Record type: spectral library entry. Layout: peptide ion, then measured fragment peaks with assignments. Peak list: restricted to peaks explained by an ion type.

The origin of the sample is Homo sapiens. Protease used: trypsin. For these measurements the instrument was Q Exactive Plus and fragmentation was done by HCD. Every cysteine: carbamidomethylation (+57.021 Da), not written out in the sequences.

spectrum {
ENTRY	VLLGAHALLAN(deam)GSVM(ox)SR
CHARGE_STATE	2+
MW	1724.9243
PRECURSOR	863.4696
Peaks
110.072(93) Imm-H,175.119(54) y1,185.165(67) a2,213.160(64) b2
284.196(64) int. LLG,337.160(25) int. GAHA,383.261(18) b4,588.310(100) y6-CH4SO
591.360(49) b6,604.819(22) y12-CH4SO^2+,636.821(23) y12^2+,652.309(83) y6
662.399(79) b7,703.336(58) y7-CH4SO,767.332(76) y7,775.482(61) b8
831.474(71) parent-CH4SO^2+,838.369(86) y8,887.461(63) y9-CH4SO,951.460(57) y9
959.592(21) b10,1000.540(74) y10-CH4SO,1064.543(70) y10,1071.579(75) y11-CH4SO
1074.624(20) b11,1135.576(63) y11,1208.640(28) y12-CH4SO
}
Confidence in the match: 99%

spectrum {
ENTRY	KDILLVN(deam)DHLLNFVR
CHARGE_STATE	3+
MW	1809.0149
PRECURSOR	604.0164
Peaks
110.072(77) Imm-H,120.081(100) Imm-F,175.119(45) y1,226.118(23) b2-H2O
227.103(14) b2-NH3,244.130(19) b2,342.202(25) int. DIL,357.213(15) b3
366.178(11) int. DHL,507.277(12) y8^2+,535.295(18) y4,564.794(30) y9^2+
614.324(12) y10^2+,648.382(59) y5,761.467(27) y6,898.521(21) y7
1013.544(12) y8,1128.573(36) y9,1227.635(14) y10
}
Confidence in the match: 90%